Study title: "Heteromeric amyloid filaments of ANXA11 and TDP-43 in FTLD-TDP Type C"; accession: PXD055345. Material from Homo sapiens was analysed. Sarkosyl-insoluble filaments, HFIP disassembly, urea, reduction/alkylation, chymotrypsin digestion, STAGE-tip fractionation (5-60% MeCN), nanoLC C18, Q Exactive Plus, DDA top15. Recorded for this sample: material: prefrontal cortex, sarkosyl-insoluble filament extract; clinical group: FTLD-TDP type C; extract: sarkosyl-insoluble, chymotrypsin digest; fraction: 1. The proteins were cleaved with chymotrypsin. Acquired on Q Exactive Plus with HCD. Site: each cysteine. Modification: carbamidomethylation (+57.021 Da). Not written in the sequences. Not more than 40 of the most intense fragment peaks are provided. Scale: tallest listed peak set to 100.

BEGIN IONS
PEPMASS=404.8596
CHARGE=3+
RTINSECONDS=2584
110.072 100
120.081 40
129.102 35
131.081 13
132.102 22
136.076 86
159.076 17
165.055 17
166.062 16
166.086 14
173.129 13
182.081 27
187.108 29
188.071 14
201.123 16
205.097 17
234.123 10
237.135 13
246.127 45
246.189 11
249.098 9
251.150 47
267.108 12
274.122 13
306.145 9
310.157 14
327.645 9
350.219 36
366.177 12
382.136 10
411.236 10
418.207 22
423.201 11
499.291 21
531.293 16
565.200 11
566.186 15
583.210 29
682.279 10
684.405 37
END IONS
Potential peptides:
1) SNHEDVIHVY (90%)
PTMs: none
Chemical formula: C53H77N15O18
Bonds covered: 4 of 9
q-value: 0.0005
Protein match: Translational activator of cytochrome c oxidase 1 (TACO1, Q9BSH4)
Position in protein: 284-293
Taxon: Homo sapiens
Measured neutral mass: 1211.557 Da
Fragment annotation: imm. H 110.072, imm. Y 136.076, y1 182.081, internal VIH 350.219, internal HED 382.136, y3 418.207, y4 531.293, b5-18 565.200, b5-17 566.186, b5 583.210, b6 682.279